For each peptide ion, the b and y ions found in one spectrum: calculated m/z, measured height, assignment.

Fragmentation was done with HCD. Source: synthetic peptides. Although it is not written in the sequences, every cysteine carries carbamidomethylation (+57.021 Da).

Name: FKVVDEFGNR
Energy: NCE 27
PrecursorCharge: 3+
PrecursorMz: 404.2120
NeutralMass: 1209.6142
x: [175.119, 247.130, 276.171, 289.162, 295.171, 346.183, 359.692, 375.239, 474.307, 493.252, 532.280, 589.334, 622.294, 718.377, 737.321, 836.390]
int: [8, 10, 7, 7, 3, 100, 2, 6, 6, 42, 3, 9, 7, 12, 3, 1]
label: ["y1+", "y4++", "b2+", "y2+", "b5++", "y3+", "b6++", "b3+", "b4+", "y4+", "y9++", "b5+", "y5+", "b6+", "y6+", "y7+"]

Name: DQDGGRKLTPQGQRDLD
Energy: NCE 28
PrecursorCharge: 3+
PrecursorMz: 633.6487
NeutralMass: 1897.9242
x: [134.045, 244.093, 247.129, 359.120, 435.725, 464.728, 486.249, 515.252, 598.805, 627.315, 703.337, 757.359, 770.913, 828.427, 831.396, 870.443, 883.451, 928.448, 971.490, 1029.496]
int: [14, 32, 9, 9, 9, 100, 23, 14, 9, 5, 27, 5, 45, 73, 9, 5, 9, 50, 23, 9]
label: ["y1+", "b2+", "y2+", "b3+", "b8++", "y8++", "b9++", "y9++", "b11++", "b12++", "y6+", "b7+", "y14++", "y15++", "y7+", "b8+", "b16++", "y8+", "b9+", "y9+"]

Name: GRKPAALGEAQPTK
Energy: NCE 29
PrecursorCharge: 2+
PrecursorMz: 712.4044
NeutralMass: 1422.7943
x: [147.113, 345.213, 540.301, 544.309, 639.352, 694.436, 880.500, 951.537, 1079.596]
int: [17, 92, 25, 17, 8, 8, 17, 8, 100]
label: ["y1+", "y3+", "b11++", "y5+", "b13++", "b7+", "b9+", "b10+", "b11+"]

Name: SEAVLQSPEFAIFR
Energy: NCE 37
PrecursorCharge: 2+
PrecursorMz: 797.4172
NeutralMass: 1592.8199
x: [175.119, 217.082, 288.119, 322.187, 387.187, 435.271, 440.240, 500.271, 506.309, 653.377, 782.420, 879.472, 966.504, 1094.563, 1207.647, 1306.715, 1377.753]
int: [11, 68, 100, 7, 17, 4, 2, 3, 5, 16, 3, 43, 52, 37, 40, 4, 2]
label: ["y1+", "b2+", "b3+", "y2+", "b4+", "y3+", "y7++", "b5+", "y4+", "y5+", "y6+", "y7+", "y8+", "y9+", "y10+", "y11+", "y12+"]

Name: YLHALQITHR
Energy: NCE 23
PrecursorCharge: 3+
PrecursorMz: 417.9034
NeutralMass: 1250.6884
x: [156.593, 175.119, 207.116, 263.658, 277.155, 299.671, 312.178, 327.688, 363.700, 384.230, 413.226, 414.214, 419.748, 420.242, 470.766, 485.251, 488.278, 526.310, 544.820, 598.335, 654.368, 726.393, 767.452, 838.489, 839.477]
int: [1, 6, 9, 6, 9, 1, 15, 3, 12, 3, 61, 15, 15, 8, 4, 6, 100, 30, 14, 10, 6, 23, 4, 4, 4]
label: ["y2++", "y1+", "y3++", "y4++", "b2+", "b5++", "y2+", "y5++", "b6++", "y6++", "y3+", "b3+", "y7++", "b7++", "b8++", "b4+", "y8++", "y4+", "y9++", "b5+", "y5+", "b6+", "y6+", "y7+", "b7+"]